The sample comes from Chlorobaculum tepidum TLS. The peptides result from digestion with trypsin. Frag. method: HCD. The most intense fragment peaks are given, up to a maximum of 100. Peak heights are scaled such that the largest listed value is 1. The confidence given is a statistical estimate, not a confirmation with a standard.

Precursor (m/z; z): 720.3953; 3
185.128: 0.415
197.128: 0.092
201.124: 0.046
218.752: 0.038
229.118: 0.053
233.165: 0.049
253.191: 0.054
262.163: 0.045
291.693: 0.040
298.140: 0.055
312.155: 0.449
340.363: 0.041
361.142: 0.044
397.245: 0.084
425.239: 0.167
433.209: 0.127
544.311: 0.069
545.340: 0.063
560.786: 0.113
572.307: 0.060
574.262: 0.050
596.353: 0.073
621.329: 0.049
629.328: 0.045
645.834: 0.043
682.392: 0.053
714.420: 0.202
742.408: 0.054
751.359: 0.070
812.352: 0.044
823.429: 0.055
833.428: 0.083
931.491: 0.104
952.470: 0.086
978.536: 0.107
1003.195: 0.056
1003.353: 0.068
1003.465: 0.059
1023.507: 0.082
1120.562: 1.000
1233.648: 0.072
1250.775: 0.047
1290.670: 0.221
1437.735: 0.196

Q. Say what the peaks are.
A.
y4 545.340
y6 +YD 823.429
y7 +E 952.470
y8 +A 1023.507
y9 +P 1120.562
y9^2 560.786
y10 +L 1233.648
y11 +G 1290.670
y11^2 645.834
y12 +F 1437.735
y14^2 +DL 833.428
y16^2 +PV 931.491
y16^3 621.329
b2 +AL 185.128
int. PV 197.128
int. DL-CO 201.124
int. DL 229.118
int. PAE 298.140
int. PVD 312.155
int. IPVD 425.239
int. DLFG 433.209
int. PVDLF 572.307
int. PVDLFG 629.328

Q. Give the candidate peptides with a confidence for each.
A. ALIPVDLFGLPAEYDRLEK 99%